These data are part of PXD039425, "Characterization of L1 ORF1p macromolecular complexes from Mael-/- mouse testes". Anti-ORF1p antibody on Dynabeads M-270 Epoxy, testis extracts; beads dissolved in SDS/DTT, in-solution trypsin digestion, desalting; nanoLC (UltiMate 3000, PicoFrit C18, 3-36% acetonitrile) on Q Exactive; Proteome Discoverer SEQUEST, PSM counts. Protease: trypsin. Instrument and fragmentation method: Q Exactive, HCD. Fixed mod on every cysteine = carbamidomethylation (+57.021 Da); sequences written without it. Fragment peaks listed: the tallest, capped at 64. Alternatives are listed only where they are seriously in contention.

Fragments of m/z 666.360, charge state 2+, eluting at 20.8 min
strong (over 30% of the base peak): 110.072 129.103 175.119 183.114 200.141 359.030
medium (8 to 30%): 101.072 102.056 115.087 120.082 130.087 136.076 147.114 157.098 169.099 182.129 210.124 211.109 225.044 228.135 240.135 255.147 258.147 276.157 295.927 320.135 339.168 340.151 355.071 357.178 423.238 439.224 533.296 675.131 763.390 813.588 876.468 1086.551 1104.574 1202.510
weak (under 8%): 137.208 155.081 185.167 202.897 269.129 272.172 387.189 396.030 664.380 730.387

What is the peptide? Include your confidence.
* QVEVLTEKEEK (confidence 99%)

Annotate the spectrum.
y1-H2O 129.103; a2 200.141; b2-NH3 211.109; E immonium 102.056; y2-H2O 258.147; y9 1104.574; a1 101.072; y1 147.114; b2 228.135; y7 876.468; y6 763.390; b2-H2O 210.124; y4 533.296; y1-NH3 130.087; b4-NH3 439.224; b3-H2O 339.168; b3 357.178; y2 276.157; b3-NH3 340.151; y3-H2O 387.189

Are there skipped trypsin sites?
Missed sites: 1, after K8.

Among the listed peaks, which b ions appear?
b2 and b3.